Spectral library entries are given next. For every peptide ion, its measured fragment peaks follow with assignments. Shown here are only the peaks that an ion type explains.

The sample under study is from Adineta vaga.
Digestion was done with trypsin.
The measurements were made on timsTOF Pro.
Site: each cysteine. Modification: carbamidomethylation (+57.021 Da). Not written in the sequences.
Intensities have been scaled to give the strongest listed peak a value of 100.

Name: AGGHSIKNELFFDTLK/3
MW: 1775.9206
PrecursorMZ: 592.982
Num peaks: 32
323.145 6 b4
361.246 8 y3
364.153 7 internal FDT
374.689 6 b8-NH3 2+
383.205 9 b8 2+
392.171 6 b5-H2O
410.181 20 b5
447.726 25 b9 2+
476.272 14 y4
495.757 6 b10-NH3 2+
504.263 13 b10 2+
504.767 14 b10 2+ isotope
505.252 19 b6-H2O
523.263 28 b6
531.290 7 y13 3+
569.299 11 y15 3+
577.799 11 b11 2+
586.979 7 prec-H2O 3+
623.340 59 y5
633.341 7 b7-H2O
651.358 17 b7
708.849 18 b13 2+
737.402 5 a8
748.382 10 b8-NH3
765.402 11 b8
770.406 100 y6
876.432 6 b9-H2O
883.493 37 y7
894.441 19 b9
1007.525 6 b10
1008.531 6 b10 isotope
1012.534 15 y8
Confidence in the match: 99%

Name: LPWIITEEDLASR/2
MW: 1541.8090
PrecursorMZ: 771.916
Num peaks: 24
256.144 4 internal PW-CO
284.138 26 internal PW
397.225 65 b3
446.272 18 y4
482.310 17 a4
510.309 55 b4
561.299 13 y5
595.396 11 a5
623.393 30 b5
666.836 5 y11 2+
672.335 4 y6-H2O
690.345 14 y6
706.371 4 y12-H2O 2+
715.371 70 y12 2+
724.435 7 b6
801.376 4 y7-H2O
819.381 39 y7
920.431 100 y8
1015.506 4 y9-H2O
1033.517 89 y9
1128.588 4 y10-H2O
1146.598 29 y10
1147.595 40 y10 isotope
1332.678 22 y11
Confidence in the match: 99%

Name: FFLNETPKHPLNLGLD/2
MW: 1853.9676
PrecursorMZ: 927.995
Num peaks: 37
267.150 22 a2
295.145 60 b2
357.178 17 internal LNE
398.242 15 internal LNLG
408.229 22 b3
417.233 22 y4
438.272 12 internal PLNL
522.274 31 b4
531.278 23 y5
623.319 21 a5
651.314 62 b5
662.858 12 b11 2+
719.877 57 b12 2+
720.385 59 b12 2+ isotope
723.401 13 y7-H2O
724.382 43 y13 2+
735.346 36 b6-NH3
741.412 100 y7
752.364 80 b6
767.907 15 b13-NH3 2+
776.422 42 b13 2+
776.922 46 b13 2+ isotope
780.927 44 y14 2+
781.426 54 y14 2+ isotope
804.932 52 b14 2+
854.461 22 y15 2+
861.475 69 b15 2+
861.975 82 b15 2+ isotope
878.469 26 y8
918.985 54 prec-H2O 2+
919.473 92 prec-NH3 2+
1086.591 16 y10-NH3
1096.558 23 b9-H2O
1097.563 30 b9-H2O isotope
1103.626 79 y10
1114.567 26 b9
1204.668 31 y11
Confidence in the match: 99%

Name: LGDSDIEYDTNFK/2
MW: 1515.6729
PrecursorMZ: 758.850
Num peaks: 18
408.223 9 y3
470.189 27 b5-H2O
488.201 45 b5
509.275 44 y4
515.247 9 y8 2+
573.287 29 a6
583.270 11 b6-H2O
601.280 10 b6
624.305 30 y5
730.324 17 b7
750.345 9 prec-NH3 2+
787.362 49 y6
916.405 100 y7
1029.495 42 y8
1144.522 18 y9
1231.541 15 y10
1346.555 6 y11
1403.591 13 y12
Confidence in the match: 99%